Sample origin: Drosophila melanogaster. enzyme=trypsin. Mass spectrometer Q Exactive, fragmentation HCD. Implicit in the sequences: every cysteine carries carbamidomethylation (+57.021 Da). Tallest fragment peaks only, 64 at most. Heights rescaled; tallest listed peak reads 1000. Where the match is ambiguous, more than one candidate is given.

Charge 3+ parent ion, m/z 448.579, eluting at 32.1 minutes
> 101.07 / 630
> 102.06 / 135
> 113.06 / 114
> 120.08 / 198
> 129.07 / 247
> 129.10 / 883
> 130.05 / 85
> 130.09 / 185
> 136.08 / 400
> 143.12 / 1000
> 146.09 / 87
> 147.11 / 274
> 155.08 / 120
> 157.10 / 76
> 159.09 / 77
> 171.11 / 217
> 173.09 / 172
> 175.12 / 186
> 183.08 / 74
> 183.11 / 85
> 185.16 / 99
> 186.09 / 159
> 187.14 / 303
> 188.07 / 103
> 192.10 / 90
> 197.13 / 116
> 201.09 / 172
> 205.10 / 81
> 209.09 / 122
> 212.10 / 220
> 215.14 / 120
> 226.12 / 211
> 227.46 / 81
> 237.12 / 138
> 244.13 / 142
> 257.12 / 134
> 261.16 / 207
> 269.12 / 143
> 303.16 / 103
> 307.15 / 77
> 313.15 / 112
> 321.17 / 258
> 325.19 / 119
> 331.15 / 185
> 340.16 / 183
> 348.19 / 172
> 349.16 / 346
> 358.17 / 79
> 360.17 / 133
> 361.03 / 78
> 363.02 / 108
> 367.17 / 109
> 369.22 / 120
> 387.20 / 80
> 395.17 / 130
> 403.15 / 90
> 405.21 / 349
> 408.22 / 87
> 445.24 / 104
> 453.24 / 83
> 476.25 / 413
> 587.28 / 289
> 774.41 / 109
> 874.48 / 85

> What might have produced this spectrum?
AGQTIVGLQAGSNK (99%)

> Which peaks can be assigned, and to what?
  129.10 y1-H2O
  101.07 a2
  476.25 y5
  405.21 y4
  587.28 y6-NH3
  147.11 y1
  129.07 b2
  261.16 y2
  331.15 y3-NH3
  130.09 y1-NH3
  340.16 b4-H2O
  348.19 y3
  244.13 y2-NH3
  257.12 b3
  774.41 y8
  453.24 b5-H2O
  387.20 y4-H2O
  358.17 b4

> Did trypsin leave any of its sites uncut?
No.

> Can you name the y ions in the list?
y1, y2, y3, y4, y5 and y8.

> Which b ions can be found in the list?
b2, b3 and b4.

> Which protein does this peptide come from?
Muscle-specific protein 20 (Mp20, P14318), residues 152 to 165.